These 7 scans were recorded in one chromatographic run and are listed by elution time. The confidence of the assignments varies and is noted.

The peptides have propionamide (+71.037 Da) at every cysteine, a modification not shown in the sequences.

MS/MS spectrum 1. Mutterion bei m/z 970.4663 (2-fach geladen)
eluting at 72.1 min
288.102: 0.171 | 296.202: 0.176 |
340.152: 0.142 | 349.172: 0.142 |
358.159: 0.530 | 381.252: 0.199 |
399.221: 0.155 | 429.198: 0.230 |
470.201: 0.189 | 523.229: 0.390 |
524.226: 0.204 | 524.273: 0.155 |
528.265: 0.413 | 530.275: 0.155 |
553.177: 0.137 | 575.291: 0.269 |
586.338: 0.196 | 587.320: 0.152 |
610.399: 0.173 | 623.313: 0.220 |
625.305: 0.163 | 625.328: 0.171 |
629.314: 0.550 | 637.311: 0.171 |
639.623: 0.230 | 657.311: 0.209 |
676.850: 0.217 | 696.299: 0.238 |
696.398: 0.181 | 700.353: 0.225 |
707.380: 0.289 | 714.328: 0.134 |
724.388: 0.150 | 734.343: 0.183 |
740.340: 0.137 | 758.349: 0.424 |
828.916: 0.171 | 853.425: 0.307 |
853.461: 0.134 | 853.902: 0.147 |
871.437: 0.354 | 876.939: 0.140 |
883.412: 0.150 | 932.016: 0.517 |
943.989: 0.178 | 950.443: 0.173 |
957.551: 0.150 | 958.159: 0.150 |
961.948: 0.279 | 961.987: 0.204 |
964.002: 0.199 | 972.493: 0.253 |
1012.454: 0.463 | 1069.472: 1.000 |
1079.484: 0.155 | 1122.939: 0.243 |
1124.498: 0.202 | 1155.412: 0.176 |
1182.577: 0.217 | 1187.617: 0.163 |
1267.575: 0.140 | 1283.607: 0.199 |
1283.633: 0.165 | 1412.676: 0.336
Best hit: N(+0.98)LEAVETLGSTSTICSDK, fairly high, 90%
Monoisotopic mass: 1938.9092 Da; Precursor error: +4.6 ppm; Cleavages seen: 8 of 17; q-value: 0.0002
Peak annotations: y3 = 349.172, y9 = 1012.454, y10 = 1069.472, y11 = 1182.577, y12 = 1283.607, y13 = 1412.676, b3 = 358.159, b4 = 429.198, b5 = 528.265, b6 = 657.311, b7 = 758.349, b8 = 871.437, b3-H2O = 340.152, b7-H2O = 740.340, b8-H2O = 853.425, a6 = 629.314, precursor-NH3 2+ = 961.948

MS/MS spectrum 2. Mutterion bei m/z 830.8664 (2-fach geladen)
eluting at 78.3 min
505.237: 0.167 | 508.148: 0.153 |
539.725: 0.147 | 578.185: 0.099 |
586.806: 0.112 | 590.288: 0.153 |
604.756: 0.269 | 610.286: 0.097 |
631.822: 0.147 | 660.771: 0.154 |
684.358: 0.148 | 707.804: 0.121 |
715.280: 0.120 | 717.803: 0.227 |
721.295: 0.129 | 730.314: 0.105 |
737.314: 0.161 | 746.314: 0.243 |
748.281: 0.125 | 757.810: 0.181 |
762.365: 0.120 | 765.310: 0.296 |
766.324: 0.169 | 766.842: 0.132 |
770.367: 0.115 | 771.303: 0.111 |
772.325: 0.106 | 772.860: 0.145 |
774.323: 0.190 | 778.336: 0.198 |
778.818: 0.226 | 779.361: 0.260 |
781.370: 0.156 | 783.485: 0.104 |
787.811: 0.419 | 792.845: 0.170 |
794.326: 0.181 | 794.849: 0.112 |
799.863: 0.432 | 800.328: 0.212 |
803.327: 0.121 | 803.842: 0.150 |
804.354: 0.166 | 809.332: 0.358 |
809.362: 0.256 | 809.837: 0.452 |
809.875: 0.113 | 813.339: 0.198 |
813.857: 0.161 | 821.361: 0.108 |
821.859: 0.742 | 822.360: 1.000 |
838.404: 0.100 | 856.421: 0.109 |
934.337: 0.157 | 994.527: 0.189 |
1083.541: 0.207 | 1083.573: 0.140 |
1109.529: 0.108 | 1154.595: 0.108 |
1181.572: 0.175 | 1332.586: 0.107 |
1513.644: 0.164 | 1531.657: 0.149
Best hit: LGGPEAGLGEYLFER with an iron(III) ion in place of three protons (+52.911 Da) (unlocalised), low, 40%; else anything else, low, 60%
Peak annotations: y6 = 856.421, y9 = 1083.541, y10 = 1154.595, y14 2+ = 774.323, b6 = 578.185, b8 = 748.281, b10 = 934.337, y6-H2O = 838.404, y14-H2O 2+ = 765.310, precursor-H2O 2+ = 821.859, precursor-NH3 2+ = 822.360

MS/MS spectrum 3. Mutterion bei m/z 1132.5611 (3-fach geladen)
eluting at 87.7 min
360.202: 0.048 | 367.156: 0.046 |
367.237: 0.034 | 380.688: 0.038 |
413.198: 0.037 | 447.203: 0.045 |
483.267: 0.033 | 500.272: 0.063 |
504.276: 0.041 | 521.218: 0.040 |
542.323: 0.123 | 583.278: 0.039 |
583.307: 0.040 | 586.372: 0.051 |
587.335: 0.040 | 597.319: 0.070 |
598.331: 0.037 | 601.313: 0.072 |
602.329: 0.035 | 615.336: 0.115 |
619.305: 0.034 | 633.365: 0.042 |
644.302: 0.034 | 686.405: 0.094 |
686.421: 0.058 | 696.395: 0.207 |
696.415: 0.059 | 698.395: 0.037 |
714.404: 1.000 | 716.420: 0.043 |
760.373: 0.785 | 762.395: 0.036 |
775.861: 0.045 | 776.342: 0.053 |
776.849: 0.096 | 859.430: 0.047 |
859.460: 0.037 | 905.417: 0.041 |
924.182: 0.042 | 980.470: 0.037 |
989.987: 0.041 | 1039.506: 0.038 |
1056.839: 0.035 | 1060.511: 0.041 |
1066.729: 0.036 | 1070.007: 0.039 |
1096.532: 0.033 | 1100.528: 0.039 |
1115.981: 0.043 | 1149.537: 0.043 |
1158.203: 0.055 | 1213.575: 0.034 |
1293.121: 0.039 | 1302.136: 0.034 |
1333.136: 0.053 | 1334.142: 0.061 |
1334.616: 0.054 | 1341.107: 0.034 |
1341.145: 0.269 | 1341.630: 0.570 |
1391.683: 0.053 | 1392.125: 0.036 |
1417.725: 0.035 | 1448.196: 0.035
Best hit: ATLTDLVPGTEYGVGISAVM(+15.99)N(+0.98)SQQSVPATMNAR, low, 50%; else ATLTDLVPGTEYGVGISAVM(+15.99)NSQQ(+0.98)SVPATMNAR, very low, 15%; else ATLTDLVPGTEYGVGISAVM(+15.99)NSQ(+0.98)QSVPATMNAR, very low, 15%; else ATLTDLVPGTEYGVGISAVM(+15.99)NSQQSVPATMNAR isolated at M+1, very low, 10%; else anything else, very low, 10%
Peak annotations for the first candidate: y3 = 360.202, y7 = 760.373, y7 2+ = 380.688, y8 = 859.460, y14 2+ = 776.342, y19 2+ = 989.987, y20 2+ = 1039.506, y22 2+ = 1149.537, y25 2+ = 1293.121, y26 2+ = 1341.630, b6 = 615.336, b7 = 714.404, b14 = 1417.725, y26-NH3 2+ = 1333.136, b6-H2O = 597.319, b7-H2O = 696.395, a7 = 686.405, internal LVPG = 367.237, y14 2+ 13C = 776.849

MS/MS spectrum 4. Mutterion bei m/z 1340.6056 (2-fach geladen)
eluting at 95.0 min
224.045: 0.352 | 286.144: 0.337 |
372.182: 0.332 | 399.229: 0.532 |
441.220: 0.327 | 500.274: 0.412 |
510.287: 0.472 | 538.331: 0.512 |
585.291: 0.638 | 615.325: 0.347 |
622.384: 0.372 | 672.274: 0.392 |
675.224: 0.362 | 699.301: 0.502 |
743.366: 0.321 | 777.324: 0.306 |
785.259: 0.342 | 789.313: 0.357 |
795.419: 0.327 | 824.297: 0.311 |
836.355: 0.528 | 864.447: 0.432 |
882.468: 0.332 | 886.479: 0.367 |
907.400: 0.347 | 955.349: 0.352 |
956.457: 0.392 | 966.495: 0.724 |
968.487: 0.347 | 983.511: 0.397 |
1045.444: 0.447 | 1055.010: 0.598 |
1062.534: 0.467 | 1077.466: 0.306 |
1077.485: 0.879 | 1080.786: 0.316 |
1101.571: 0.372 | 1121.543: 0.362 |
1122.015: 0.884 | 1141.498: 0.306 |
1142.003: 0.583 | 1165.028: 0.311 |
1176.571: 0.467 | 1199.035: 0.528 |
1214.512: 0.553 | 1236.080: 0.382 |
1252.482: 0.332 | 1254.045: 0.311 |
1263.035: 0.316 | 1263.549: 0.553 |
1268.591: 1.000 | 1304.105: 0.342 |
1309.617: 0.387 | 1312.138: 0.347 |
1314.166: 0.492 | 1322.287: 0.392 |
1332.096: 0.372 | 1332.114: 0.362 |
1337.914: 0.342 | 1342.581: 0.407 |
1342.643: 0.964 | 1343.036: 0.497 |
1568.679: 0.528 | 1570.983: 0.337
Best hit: GVEIEGPLSTETNW(+31.99)DIAHM(+15.99)ISGFE, very low, 35%; else anything else, medium, 65%
Peak annotations: y6 = 699.301, y7 = 836.355, y8 = 907.400, y13 = 1568.679, y20 2+ = 1141.498, b3 = 286.144, b4 = 399.229, b6 = 585.291, b8 = 795.419, b9 = 882.468, b10 = 983.511, b21 2+ = 1165.028, y22-NH3 2+ = 1254.045, b9-H2O = 864.447, b13-H2O = 1309.617, precursor-NH3 2+ = 1332.096, y20 2+ 13C = 1142.003

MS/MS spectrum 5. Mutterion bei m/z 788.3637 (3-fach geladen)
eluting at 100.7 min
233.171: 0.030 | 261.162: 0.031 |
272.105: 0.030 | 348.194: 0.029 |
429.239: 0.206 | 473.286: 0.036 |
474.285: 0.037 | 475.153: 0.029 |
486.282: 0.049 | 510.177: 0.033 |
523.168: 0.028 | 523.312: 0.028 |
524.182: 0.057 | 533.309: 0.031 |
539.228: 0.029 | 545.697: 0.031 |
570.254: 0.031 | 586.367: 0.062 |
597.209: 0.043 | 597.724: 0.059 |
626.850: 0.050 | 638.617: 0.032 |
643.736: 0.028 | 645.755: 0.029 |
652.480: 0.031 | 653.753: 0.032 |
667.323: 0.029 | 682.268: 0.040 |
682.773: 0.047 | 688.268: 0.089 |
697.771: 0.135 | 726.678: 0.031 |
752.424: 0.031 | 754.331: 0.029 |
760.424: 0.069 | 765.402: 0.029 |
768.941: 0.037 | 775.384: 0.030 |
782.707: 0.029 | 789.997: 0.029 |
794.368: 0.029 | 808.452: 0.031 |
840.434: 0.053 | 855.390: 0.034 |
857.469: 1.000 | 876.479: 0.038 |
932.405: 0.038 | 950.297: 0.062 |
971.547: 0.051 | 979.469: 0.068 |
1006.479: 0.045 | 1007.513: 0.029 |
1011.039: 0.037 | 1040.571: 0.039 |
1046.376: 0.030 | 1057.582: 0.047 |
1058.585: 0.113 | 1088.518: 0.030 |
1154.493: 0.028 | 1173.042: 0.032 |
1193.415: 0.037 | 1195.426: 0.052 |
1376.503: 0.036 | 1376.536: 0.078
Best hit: GMYGIENEVFLSLPCILNAR + an iron(III) ion in place of three protons (+52.911 Da) (site open), low, 40%; else anything else, low, 60%
Peak annotations: y4 = 473.286, y5 = 586.367, y6 = 760.424, y7 = 857.469, y7 2+ = 429.239, y9 = 1057.582, y17 2+ = 1006.479, b10 = 1193.415, y7-NH3 = 840.434, y9-NH3 = 1040.571, b12-NH3 = 1376.503, internal FL = 261.162, internal PC = 272.105, internal FLS = 348.194

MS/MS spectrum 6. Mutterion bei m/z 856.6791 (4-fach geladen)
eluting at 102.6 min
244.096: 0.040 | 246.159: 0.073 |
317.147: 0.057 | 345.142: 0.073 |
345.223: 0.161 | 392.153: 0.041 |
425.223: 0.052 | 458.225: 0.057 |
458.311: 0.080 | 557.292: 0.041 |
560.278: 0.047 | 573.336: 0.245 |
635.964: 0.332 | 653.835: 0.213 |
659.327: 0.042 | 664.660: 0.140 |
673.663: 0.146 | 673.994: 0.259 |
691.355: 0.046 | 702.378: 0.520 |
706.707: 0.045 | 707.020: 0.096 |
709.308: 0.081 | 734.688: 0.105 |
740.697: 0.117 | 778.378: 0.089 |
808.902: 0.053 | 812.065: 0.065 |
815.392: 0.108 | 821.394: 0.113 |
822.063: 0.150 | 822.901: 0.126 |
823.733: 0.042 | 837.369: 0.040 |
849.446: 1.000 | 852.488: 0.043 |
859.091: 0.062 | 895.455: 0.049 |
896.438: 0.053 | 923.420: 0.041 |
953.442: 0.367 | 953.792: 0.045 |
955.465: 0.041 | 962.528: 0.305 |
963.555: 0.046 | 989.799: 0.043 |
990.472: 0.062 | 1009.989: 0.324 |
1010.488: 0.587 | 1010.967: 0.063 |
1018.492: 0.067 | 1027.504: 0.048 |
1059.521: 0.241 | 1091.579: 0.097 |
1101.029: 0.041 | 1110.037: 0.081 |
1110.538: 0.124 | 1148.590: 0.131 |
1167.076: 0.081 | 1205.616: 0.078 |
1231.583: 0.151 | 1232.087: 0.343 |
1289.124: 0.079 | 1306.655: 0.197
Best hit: LH(+15.99)DSISEEGFHYLVFDLVTGGELFEDIVAR, very low, 15%; else LHDSISEEGFH(+15.99)YLVFDLVTGGELFEDIVAR, very low, 15%; else anything else, medium, 70%
Too few site-determining ions to place the modification firmly.
Peak annotations for the first candidate: y2 = 246.159, y3 = 345.223, y4 = 458.311, y5 = 573.336, y6 = 702.378, y7 = 849.446, y7 2+ = 425.223, y8 = 962.528, y9 = 1091.579, y10 = 1148.590, y11 = 1205.616, y12 = 1306.655, y12 2+ = 653.835, b16 2+ = 953.442, b16 3+ = 635.964, b17 2+ = 1009.989, b17 3+ = 673.663, b18 2+ = 1059.521, b19 2+ = 1110.037, b21 2+ = 1167.076, b21 3+ = 778.378, b22 2+ = 1231.583, b22 3+ = 821.394, b23 3+ = 859.091, y15-NH3 2+ = 808.902, b19-H2O 2+ = 1101.029, internal GGE = 244.096, internal TGGE = 345.142, b17 3+ 13C = 673.994, b17 2+ 13C = 1010.488, b19 2+ 13C = 1110.538, b22 2+ 13C = 1232.087

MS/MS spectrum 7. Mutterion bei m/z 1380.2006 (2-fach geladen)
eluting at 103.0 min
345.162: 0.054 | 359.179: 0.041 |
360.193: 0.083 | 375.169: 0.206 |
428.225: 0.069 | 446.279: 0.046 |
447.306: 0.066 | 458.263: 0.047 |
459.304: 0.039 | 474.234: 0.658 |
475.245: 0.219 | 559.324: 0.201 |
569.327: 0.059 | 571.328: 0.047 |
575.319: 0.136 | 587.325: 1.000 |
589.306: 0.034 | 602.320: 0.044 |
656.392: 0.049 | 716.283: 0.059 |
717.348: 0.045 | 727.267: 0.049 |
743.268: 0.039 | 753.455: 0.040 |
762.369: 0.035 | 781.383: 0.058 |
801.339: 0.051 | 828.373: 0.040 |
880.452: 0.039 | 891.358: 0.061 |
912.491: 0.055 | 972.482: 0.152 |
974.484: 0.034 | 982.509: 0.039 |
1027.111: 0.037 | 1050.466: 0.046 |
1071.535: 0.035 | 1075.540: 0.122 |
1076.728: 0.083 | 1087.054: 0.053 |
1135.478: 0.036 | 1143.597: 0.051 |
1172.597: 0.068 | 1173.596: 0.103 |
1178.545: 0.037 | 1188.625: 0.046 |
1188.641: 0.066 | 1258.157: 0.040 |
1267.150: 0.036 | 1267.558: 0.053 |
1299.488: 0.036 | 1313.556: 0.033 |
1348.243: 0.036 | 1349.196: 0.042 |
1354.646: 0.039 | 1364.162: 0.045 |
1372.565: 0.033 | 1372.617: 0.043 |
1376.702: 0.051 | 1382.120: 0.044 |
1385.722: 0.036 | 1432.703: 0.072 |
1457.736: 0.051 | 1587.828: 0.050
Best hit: NIM(+15.99)VIPDLYLN(+0.98)AGGVTVSYFEWLK, low, 55%; else anything else, low, 45%
Peak annotations: y3 = 446.279, y4 = 575.319, y7 = 972.482, y8 = 1071.535, y9 = 1172.597, y12 = 1385.722, y19 2+ = 1087.054, y20 2+ = 1143.597, b3 = 375.169, b4 = 474.234, b5 = 587.325, b8 = 912.491, b9 = 1075.540, b10 = 1188.641, b15 = 1587.828, b7-H2O = 781.383, internal PDLYL = 602.320, internal PDLYLN(+0.98) = 717.348

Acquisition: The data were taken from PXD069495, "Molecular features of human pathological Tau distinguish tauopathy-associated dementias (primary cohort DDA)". In terms of species, the sample is from Homo sapiens. Recorded for this sample: material: cerebral cortex; clinical group: Alzheimer disease; extract: sarkosyl-insoluble fraction. Cleavage enzyme: trypsin. Instrument used: timsTOF Pro.